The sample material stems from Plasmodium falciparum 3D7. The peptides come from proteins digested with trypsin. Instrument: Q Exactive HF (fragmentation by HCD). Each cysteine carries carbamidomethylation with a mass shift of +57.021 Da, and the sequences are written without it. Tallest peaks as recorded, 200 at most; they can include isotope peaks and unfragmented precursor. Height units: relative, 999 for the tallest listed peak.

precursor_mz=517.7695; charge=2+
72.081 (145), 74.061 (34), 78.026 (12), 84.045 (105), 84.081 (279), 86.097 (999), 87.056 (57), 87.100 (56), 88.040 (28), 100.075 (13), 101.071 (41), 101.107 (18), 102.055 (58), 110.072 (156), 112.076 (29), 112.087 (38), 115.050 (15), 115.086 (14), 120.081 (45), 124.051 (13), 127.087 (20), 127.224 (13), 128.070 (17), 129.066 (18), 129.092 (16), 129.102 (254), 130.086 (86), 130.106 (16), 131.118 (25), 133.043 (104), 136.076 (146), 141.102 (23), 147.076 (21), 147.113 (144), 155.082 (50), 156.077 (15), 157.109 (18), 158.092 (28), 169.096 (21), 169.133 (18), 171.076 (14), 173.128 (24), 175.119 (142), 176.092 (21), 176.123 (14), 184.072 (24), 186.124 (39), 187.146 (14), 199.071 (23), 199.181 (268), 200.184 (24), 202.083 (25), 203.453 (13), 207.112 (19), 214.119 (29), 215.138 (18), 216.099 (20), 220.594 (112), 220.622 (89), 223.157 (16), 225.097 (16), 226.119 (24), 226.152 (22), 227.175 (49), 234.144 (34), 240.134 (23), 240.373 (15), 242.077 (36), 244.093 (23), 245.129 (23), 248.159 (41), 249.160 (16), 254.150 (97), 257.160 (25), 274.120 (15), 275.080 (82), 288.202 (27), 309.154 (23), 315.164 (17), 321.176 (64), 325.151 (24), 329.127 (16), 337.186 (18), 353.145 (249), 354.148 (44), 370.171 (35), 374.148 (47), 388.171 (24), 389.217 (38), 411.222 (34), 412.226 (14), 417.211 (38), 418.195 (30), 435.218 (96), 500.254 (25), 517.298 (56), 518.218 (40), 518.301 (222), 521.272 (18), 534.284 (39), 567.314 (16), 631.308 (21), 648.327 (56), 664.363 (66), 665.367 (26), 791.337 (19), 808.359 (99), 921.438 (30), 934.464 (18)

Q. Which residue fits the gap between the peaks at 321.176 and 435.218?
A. gap=114.042; residue=asparagine (N); residue mass=114.043

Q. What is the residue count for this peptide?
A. It has 9 residues.

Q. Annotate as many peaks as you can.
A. 72.081 = imm V, 84.081 = imm K-NH3, 86.097 = imm L/I, 87.056 = imm N, 87.100 = imm L/I isotope, 101.107 = imm K, 129.102 = y1-H2O, 130.086 = y1-NH3, 130.106 = y1-H2O isotope, 133.043 = imm C(cam), 147.113 = y1, 199.181 = a2, 200.184 = a2 isotope, 227.175 = b2, 234.144 = y2, 321.176 = y3, 374.148 = CNV internal, 417.211 = y4-H2O, 418.195 = y4-NH3, 435.218 = y4, 534.284 = y5, 631.308 = y6-NH3, 648.327 = y6, 791.337 = y7-NH3, 808.359 = y7, 921.438 = y8

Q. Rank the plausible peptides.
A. LLCNVNSSK
Confidence: confident, 99%
Runners-up: none

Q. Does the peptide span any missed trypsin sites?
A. None present.

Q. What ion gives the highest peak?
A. At m/z 86.097 the ion is imm L/I, which denotes the immonium ion of leucine or isoleucine.